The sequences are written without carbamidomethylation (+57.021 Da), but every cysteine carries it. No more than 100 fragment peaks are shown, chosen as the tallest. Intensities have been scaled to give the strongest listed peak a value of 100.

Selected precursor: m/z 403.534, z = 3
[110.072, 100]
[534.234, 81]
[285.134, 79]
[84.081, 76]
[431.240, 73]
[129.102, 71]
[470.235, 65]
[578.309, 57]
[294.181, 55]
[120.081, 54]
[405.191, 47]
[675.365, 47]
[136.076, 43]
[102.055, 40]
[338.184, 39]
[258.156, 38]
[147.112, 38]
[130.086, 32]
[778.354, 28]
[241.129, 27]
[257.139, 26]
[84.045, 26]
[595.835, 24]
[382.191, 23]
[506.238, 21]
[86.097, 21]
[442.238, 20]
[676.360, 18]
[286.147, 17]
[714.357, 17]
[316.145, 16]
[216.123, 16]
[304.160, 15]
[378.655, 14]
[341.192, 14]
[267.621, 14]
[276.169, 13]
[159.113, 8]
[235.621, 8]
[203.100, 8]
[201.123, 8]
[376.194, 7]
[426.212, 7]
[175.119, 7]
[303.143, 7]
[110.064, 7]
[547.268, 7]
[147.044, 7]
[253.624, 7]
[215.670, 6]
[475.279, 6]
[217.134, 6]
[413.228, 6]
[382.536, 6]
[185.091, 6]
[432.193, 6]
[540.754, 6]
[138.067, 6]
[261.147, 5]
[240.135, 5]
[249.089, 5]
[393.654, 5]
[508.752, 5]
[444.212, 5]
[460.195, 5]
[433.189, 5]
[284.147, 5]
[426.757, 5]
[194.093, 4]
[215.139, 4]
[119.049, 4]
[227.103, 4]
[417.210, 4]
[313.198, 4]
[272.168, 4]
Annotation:
84.045	imm. E-H2O
84.081	imm. K-NH3
102.055	imm. E
110.072	imm. H
120.081	imm. F
129.102	y(1)-H2O
130.086	y(1)-NH3
147.112	y(1)
194.093	b(3)-H2O++
203.100	b(3)++
216.123	y(3)++
227.103	internal EP
241.129	b(2)-NH3
257.139	internal FH-CO
258.156	b(2)
267.621	b(4)++
276.169	y(2)-H2O
285.134	internal FH
294.181	y(2)
316.145	b(5)++
338.184	y(5)++
341.192	b(3)-CH4SO
405.191	b(3)
413.228	y(3)-H2O
431.240	y(3)
433.189	internal RM[+15.9949]E
470.235	b(4)-CH4SO
506.238	a(4)
534.234	b(4)
578.309	y(4)
675.365	y(5)
714.357	b(6)-CH4SO
778.354	b(6)
Candidates, best first: {"TRM[+15.9949]EPFHFK": "near certain"}
PTMs: oxidation on M3
Formula: C55H81N15O14S
Calculated monoisotopic mass: 1207.5808 Da
Intensity explained: 76%
Cleavages seen: 7 of 8
Residues the ladder does not order: T1-R2

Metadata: The sample under study is from Homo sapiens. Digest: trypsin. Analysis was carried out on Q Exactive HF.